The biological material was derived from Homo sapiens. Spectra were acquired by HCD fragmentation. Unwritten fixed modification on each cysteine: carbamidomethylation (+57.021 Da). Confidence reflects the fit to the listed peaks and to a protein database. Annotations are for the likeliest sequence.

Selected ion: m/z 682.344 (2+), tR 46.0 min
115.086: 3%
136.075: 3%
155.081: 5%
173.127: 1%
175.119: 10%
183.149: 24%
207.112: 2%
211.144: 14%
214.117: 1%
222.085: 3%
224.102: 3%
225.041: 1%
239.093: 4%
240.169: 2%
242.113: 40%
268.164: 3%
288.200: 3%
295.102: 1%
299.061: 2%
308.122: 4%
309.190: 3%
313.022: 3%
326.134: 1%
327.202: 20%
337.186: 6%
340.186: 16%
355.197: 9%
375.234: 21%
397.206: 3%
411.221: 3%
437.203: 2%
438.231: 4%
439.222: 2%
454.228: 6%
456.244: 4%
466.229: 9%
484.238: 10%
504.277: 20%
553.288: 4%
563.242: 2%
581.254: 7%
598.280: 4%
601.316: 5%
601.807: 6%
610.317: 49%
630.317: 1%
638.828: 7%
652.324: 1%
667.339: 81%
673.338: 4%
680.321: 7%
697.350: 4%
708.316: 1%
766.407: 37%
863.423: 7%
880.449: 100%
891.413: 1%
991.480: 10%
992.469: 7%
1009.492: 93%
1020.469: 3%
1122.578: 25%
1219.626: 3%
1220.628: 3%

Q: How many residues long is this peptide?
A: 12 residues in total.

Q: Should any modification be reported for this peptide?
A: The answer is no.

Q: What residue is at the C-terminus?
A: Arginine [R].

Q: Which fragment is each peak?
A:
175.119,y1 +R
288.200,y2 +I
375.234,y3 +S
504.277,y4 +E
667.339,y5 +Y
766.407,y6 +V
880.449,y7 +N
1009.492,y8 +E
1122.578,y9 +L
1219.626,y10 +P
610.317,y10(2+)
638.828,y11(2+) +G
242.113,b3 +SGP
355.197,b4 +L
484.238,b5 +E
598.280,b6 +N
697.350,b7 +V
863.423,y7-17
991.480,y8-18
992.469,y8-17
601.316,y10-18(2+)
601.807,y10-17(2+)
630.317,y11-17(2+)
224.102,b3-18
337.186,b4-18
466.229,b5-18
581.254,b6-17
680.321,b7-17
214.117,a3
327.202,a4
456.244,a5
673.338,parent-18(2+)
155.081,int(GP)
183.149,int(PL-28)
211.144,int(PL)
268.164,int(GPL)
340.186,int(PLE)
397.206,int(GPLE)
454.228,int(PLEN)
136.075,imm Y
1220.628,y10 M+1

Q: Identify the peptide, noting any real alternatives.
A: {"SGPLENVYESIR": "99%"}

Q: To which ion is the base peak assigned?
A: The ion y7 accounts for m/z 880.449: the last 7 residues (NVYESIR), charge 1+.

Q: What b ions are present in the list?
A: b3, b4, b5, b6 and b7.

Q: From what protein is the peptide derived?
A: Lck-interacting transmembrane adapter 1 (LIME1, Q9H400), residues 247 to 258.

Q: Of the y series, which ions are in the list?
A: y1, y2, y3, y4, y5, y6, y7, y8, y9, y10 and y11.